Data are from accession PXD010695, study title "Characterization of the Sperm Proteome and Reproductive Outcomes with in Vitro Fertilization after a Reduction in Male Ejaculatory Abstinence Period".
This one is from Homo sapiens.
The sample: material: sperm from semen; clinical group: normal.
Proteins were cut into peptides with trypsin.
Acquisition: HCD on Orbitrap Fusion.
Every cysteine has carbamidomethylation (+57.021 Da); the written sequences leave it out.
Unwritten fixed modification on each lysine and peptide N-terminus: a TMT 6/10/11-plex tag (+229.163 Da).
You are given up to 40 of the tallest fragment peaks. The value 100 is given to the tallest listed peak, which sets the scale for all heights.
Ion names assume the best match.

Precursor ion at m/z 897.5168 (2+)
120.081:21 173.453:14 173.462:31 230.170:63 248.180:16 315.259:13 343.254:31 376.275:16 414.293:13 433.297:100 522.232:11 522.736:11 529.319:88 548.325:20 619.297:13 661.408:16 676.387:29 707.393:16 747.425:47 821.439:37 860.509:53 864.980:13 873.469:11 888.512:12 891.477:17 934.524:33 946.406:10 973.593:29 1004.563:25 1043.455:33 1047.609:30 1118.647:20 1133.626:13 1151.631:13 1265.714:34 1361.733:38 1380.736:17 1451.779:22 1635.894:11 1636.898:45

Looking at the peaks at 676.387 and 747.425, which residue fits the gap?
A difference of 71.038 is observed; it matches alanine (A), residue mass 71.037.

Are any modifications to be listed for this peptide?
No, there is none to report.

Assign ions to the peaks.
120.081 is Imm-F, 230.170 is intact tag, 315.259 is a1, 343.254 is b1, 376.275 is y1, 414.293 is b2, 433.297 is y2, 529.319 is b3, 548.325 is y3, 661.408 is y4, 676.387 is b4, 747.425 is b5, 821.439 is y5, 860.509 is b6, 888.512 is p-H2O(2+), 934.524 is y6, 973.593 is b7, 1047.609 is y7, 1118.647 is y8, 1133.626 is b8, 1265.714 is y9, 1361.733 is b10, 1380.736 is y10, 1451.779 is y11

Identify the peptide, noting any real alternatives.
LADFALLCLDGK [confident, 99%]

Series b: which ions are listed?
b1, b2, b3, b4, b5, b6, b7, b8 and b10.

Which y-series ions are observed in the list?
y1, y2, y3, y4, y5, y6, y7, y8, y9, y10 and y11.

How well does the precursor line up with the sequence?
Calculated m/z 897.5154 implies an error of +1.5 ppm.

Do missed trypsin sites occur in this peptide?
Zero missed sites.